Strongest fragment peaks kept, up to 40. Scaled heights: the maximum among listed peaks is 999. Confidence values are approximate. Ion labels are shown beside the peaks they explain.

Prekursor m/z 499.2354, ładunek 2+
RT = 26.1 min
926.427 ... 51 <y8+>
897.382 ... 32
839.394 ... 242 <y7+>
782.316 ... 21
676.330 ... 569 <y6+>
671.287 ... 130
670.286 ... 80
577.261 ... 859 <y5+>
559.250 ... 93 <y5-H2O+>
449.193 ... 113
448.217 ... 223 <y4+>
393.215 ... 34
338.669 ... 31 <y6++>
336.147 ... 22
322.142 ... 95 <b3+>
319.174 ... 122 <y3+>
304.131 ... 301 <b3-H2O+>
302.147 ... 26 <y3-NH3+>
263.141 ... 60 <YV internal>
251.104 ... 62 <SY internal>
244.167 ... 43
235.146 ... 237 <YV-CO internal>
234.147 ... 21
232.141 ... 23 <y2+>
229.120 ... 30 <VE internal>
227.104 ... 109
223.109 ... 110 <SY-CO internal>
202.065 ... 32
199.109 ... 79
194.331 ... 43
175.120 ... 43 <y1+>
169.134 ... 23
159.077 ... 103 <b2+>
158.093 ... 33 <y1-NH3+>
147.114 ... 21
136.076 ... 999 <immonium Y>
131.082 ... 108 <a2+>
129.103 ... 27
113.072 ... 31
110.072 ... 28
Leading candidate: ASYVEQ(deam)SGR
Assignment confidence: 0.99
Modified residues: deamidation on Q6
Precursor error: +5.0 ppm
Share of listed intensity explained: 83%
Measured neutral mass: 996.456 Da
Residues the ladder does not order: none

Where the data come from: The sample analysed here came from Homo sapiens. Experimental condition: material: saliva; clinical group: healthy. Enzymatic digestion was performed using trypsin. Tandem mass spectra were obtained by HCD.